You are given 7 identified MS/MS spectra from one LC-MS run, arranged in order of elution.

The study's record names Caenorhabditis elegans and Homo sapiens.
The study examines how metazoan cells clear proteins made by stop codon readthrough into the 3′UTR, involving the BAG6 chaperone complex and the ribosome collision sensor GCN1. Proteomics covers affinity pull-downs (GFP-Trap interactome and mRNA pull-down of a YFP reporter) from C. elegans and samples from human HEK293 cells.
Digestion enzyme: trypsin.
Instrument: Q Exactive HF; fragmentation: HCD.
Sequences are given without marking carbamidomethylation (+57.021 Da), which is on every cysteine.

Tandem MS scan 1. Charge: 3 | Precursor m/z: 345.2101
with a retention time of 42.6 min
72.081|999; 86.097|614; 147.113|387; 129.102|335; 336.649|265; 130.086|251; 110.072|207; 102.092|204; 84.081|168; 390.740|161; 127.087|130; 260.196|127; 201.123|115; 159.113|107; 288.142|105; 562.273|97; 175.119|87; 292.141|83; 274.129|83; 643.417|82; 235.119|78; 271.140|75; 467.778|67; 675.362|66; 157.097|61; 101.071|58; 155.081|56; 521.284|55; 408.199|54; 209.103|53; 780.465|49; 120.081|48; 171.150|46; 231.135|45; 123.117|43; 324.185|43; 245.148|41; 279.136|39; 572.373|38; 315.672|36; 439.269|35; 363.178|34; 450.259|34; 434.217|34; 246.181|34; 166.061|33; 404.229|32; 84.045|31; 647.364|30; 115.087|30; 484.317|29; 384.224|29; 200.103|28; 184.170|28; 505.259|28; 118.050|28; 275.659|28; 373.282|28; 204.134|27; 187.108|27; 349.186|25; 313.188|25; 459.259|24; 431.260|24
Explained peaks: 147.113 = y_1 +K, 260.196 = y_2 +L, 373.282 = y_3 +I, 572.373 = y_5 +AQ, 643.417 = y_6 +A, 780.465 = y_7 +H, 390.740 = y_7²⁺, 439.269 = y_8²⁺ +P, 467.778 = y_9²⁺ +G, 157.097 = b_2 +VG, 130.086 = y_1-NH3, 484.317 = y_4-NH3, 459.259 = y_9-NH3²⁺, 129.102 = a_2, 127.087 = int. GP-CO, 155.081 = int. GP, 200.103 = int. AQ, 209.103 = int. HA, 235.119 = int. PH, 271.140 = int. AAQ, 292.141 = int. GPH, 313.188 = int. AQI, 363.178 = int. GPHA, 384.224 = int. AAQI, 408.199 = int. HAAQ, 72.081 = Imm-V, 84.045 = Imm-Q-NH3, 84.081 = Imm-K-NH3, 86.097 = Imm-L/I, 101.071 = Imm-Q, 110.072 = Imm-H
Ranked matches:
* VGPHAAQILK | 99%
Matched intensity: 69%; Backbone bonds with an ion: 8 of 9; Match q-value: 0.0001; Residues the ladder does not order: A6-Q7

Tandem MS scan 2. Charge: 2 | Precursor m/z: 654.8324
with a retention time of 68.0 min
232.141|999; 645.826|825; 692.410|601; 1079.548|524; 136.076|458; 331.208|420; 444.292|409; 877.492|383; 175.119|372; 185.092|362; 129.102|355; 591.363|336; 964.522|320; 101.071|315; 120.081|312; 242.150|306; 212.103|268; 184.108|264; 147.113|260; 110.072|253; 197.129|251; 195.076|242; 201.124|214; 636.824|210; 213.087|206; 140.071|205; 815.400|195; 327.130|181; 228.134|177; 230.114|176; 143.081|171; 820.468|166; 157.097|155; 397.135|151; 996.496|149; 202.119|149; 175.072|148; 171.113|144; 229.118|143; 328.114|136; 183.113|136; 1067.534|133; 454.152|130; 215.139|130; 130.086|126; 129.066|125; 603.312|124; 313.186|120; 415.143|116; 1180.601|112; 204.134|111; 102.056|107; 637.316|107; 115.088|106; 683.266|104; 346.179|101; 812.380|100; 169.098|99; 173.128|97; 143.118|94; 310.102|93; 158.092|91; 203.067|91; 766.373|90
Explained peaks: 175.119 = y_1 +R, 232.141 = y_2 +G, 331.208 = y_3 +V, 444.292 = y_4 +L, 591.363 = y_5 +F, 692.410 = y_6 +T, 820.468 = y_7 +Q, 877.492 = y_8 +G, 964.522 = y_9 +S, 1079.548 = y_10 +D, 1180.601 = y_11 +T, 230.114 = b_2 +QT, 158.092 = y_1-NH3, 212.103 = b_2-H2O, 213.087 = b_2-NH3, 327.130 = b_3-H2O, 328.114 = b_3-NH3, 415.143 = b_4-NH3, 101.071 = a_1, 202.119 = a_2, 645.826 = p-H2O²⁺, 129.102 = int. VG-CO, 157.097 = int. VG, 175.072 = int. DS-CO, 203.067 = int. DS, 120.081 = Imm-F
Ranked matches:
* QTDSGQTFLVGR | 99%
Matched intensity: 56%; Backbone bonds with an ion: 11 of 11; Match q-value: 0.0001; Residues the ladder does not order: none

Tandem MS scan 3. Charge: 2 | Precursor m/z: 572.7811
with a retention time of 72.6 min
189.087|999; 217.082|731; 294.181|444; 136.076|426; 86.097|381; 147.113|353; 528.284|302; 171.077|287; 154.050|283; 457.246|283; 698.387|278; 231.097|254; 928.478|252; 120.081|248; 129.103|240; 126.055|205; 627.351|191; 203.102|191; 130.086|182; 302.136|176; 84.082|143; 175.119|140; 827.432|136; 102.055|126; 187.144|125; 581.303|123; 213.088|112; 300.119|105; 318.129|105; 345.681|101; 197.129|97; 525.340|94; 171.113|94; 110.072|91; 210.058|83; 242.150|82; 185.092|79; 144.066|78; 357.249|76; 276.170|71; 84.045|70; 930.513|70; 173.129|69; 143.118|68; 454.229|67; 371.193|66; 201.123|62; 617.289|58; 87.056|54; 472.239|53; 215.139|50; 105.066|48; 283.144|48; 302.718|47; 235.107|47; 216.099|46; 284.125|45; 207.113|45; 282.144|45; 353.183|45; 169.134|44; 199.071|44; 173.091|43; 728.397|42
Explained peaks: 147.113 = y_1 +K, 294.181 = y_2 +F, 457.246 = y_3 +Y, 528.284 = y_4 +A, 627.351 = y_5 +V, 698.387 = y_6 +A, 827.432 = y_7 +E, 928.478 = y_8 +T, 217.082 = b_2 +SE, 318.129 = b_3 +T, 129.103 = y_1-H2O, 130.086 = y_1-NH3, 276.170 = y_2-H2O, 199.071 = b_2-H2O, 300.119 = b_3-H2O, 189.087 = a_2, 143.118 = int. AV-CO, 171.113 = int. AV, 203.102 = int. ET-CO, 207.113 = int. AY-CO, 213.088 = int. ET-H2O, 231.097 = int. ET, 235.107 = int. AY, 242.150 = int. AVA, 284.125 = int. TEA-H2O, 302.136 = int. TEA, 371.193 = int. EAVA, 84.045 = Imm-E-H2O, 84.082 = Imm-K-NH3, 102.055 = Imm-E, 120.081 = Imm-F, 136.076 = Imm-Y
Ranked matches:
* SETEAVAYFK | 99%
Matched intensity: 69%; Backbone bonds with an ion: 8 of 9; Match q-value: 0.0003; Residues the ladder does not order: S1-E2

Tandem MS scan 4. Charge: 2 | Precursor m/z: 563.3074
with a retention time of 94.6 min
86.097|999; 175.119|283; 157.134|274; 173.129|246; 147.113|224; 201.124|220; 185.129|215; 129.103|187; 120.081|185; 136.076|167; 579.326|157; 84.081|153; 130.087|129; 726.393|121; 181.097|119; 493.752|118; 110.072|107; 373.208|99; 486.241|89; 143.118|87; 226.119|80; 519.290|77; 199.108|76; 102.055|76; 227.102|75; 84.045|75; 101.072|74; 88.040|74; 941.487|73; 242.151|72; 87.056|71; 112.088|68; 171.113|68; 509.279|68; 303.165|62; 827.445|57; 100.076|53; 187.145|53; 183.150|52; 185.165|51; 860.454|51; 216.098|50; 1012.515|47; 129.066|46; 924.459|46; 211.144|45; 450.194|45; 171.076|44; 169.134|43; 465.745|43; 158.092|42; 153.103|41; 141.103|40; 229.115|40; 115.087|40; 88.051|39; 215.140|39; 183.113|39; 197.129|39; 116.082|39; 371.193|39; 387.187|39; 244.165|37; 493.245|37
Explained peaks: 175.119 = y_1 +R, 579.326 = y_5, 726.393 = y_6 +F, 827.445 = y_7 +T, 941.487 = y_8 +N, 1012.515 = y_9 +A, 185.129 = b_2 +LA, 158.092 = y_1-NH3, 924.459 = y_8-NH3, 157.134 = a_2, 101.072 = int. GA-CO, 129.066 = int. GA, 216.098 = int. NT, 242.151 = int. GAL, 86.097 = Imm-L/I, 87.056 = Imm-N, 112.088 = Imm-R-NH3, 120.081 = Imm-F, 136.076 = Imm-Y
Ranked matches:
* LANTFGALYR | 99%
Matched intensity: 47%; Backbone bonds with an ion: 6 of 9; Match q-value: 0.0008; Residues the ladder does not order: G6-Y9

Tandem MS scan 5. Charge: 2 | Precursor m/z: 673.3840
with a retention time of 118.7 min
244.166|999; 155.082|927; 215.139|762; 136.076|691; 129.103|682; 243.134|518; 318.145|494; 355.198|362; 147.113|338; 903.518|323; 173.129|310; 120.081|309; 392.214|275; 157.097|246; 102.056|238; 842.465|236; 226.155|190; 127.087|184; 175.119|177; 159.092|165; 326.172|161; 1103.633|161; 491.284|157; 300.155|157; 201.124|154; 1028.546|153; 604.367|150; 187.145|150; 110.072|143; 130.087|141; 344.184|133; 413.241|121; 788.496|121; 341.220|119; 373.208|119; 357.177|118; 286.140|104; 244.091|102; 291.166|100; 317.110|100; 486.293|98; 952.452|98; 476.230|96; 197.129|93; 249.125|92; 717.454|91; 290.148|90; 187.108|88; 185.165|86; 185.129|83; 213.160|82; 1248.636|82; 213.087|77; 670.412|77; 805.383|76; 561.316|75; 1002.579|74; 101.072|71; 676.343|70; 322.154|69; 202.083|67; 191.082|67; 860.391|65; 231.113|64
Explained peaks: 147.113 = y_1 +K, 291.166 = y_3 +GS, 392.214 = y_4 +T, 491.284 = y_5 +V, 604.367 = y_6 +L, 717.454 = y_7 +L, 788.496 = y_8 +A, 903.518 = y_9 +D, 1002.579 = y_10 +V, 1103.633 = y_11 +T, 243.134 = b_2 +LE, 344.184 = b_3 +T, 129.103 = y_1-H2O, 130.087 = y_1-NH3, 326.172 = b_3-H2O, 215.139 = a_2, 286.140 = int. VDA, 300.155 = int. DAL, 413.241 = int. DALL, 102.056 = Imm-E
Ranked matches:
* LETVDALLVTGSK | 99%
Matched intensity: 37%; Backbone bonds with an ion: 10 of 12; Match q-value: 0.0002; Residues the ladder does not order: L1-E2, G11-S12

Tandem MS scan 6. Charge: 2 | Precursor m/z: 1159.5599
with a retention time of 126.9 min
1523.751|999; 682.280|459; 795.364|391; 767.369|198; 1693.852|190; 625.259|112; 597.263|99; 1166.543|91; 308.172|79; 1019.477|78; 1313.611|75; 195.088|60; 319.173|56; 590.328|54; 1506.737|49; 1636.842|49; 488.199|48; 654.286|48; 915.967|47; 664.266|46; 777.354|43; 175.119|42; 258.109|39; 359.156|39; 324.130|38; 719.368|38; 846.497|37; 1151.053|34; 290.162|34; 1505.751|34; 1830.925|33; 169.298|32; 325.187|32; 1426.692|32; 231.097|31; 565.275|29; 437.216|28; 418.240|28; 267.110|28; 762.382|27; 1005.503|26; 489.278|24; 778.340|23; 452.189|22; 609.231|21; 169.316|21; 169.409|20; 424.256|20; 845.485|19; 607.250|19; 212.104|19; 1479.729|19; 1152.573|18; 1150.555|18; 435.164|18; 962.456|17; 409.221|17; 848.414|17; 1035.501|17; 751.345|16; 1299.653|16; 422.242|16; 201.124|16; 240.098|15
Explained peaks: 175.119 = y_1 +R, 319.173 = y_3 +GS, 418.240 = y_4 +V, 489.278 = y_5 +A, 590.328 = y_6 +T, 719.368 = y_7 +E, 848.414 = y_8 +E, 962.456 = y_9 +N, 1019.477 = y_10 +G, 1166.543 = y_11 +F, 1313.611 = y_12 +F, 1426.692 = y_13 +L, 1523.751 = y_14 +P, 762.382 = y_14²⁺, 1636.842 = y_15 +I, 1693.852 = y_16 +G, 1830.925 = y_17 +H, 915.967 = y_17²⁺, 231.097 = b_2 +TE, 359.156 = b_3 +Q, 488.199 = b_4 +E, 625.259 = b_5 +H, 682.280 = b_6 +G, 795.364 = b_7 +I, 1005.503 = b_9 +PL, 1152.573 = b_10 +F, 1299.653 = b_11 +F, 1505.751 = y_14-H2O, 1506.737 = y_14-NH3, 1035.501 = y_19-H2O²⁺, 607.250 = b_5-H2O, 664.266 = b_6-H2O, 777.354 = b_7-H2O, 778.340 = b_7-NH3, 597.263 = a_5, 654.286 = a_6, 767.369 = a_7, 1150.555 = p-H2O²⁺, 1151.053 = p-NH3²⁺, 195.088 = int. HG, 240.098 = int. EQ-H2O, 258.109 = int. EQ, 267.110 = int. EH, 308.172 = int. HGI, 324.130 = int. EHG, 437.216 = int. EHGI, 452.189 = int. QEHG
Ranked matches:
* TEQEHGIPLFFGNEETAVGSR | 99%
Matched intensity: 91%; Backbone bonds with an ion: 18 of 20; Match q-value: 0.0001; Residues the ladder does not order: T1-E2, G19-S20

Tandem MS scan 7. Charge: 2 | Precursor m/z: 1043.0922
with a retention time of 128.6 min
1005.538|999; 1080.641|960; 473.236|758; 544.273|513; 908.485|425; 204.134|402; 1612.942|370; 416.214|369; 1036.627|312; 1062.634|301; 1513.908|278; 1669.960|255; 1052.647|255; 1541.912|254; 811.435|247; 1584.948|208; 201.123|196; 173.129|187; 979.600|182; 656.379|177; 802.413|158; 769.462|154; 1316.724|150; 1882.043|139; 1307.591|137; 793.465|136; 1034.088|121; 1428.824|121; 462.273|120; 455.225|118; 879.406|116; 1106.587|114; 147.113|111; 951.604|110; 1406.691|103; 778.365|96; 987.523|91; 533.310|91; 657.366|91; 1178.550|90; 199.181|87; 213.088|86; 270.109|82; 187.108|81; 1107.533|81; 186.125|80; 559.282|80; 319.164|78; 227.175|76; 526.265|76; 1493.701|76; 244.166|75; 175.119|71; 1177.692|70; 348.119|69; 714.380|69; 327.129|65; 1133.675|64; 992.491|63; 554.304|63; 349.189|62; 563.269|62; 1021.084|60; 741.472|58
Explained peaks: 147.113 = y_1 +K, 204.134 = y_2 +G, 319.164 = y_3 +D, 416.214 = y_4 +P, 473.236 = y_5 +G, 544.273 = y_6 +A, 657.366 = y_7 +I, 714.380 = y_8 +G, 811.435 = y_9 +P, 908.485 = y_10 +P, 1005.538 = y_11 +P, 1106.587 = y_12 +T, 1316.724 = y_14 +PI, 793.465 = y_16²⁺ +RL, 227.175 = b_2 +LL, 656.379 = b_6, 769.462 = b_7 +L, 979.600 = b_9 +PI, 1080.641 = b_10 +T, 1177.692 = b_11 +P, 1428.824 = b_14 +PPG, 1541.912 = b_15 +I, 1612.942 = b_16 +A, 1669.960 = b_17 +G, 1882.043 = b_19 +PD, 186.125 = y_2-H2O, 187.108 = y_2-NH3, 455.225 = y_5-H2O, 526.265 = y_6-H2O, 987.523 = y_11-H2O, 1062.634 = b_10-H2O, 199.181 = a_2, 951.604 = a_9, 1052.647 = a_10, 1513.908 = a_15, 1584.948 = a_16, 1034.088 = p-H2O²⁺, 213.088 = int. PD, 270.109 = int. GPD, 327.129 = int. GPDG, 349.189 = int. PPPG, 462.273 = int. PPPGI, 533.310 = int. PPPGIA
Ranked matches:
* LLASDRLPITPPPGIAGPDGK | 99%
Matched intensity: 81%; Backbone bonds with an ion: 16 of 20; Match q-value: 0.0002; Residues the ladder does not order: A3-D5, P8-I9
Probable co-eluting peptide: SILDYSVEADITSQEATDK (2+, m/z 1043.00): 201.123 = b_2, 563.269 = y_5, 778.365 = y_7, 879.406 = y_8, 992.491 = y_9, 1178.550 = y_11, 1307.591 = y_12, 1493.701 = y_14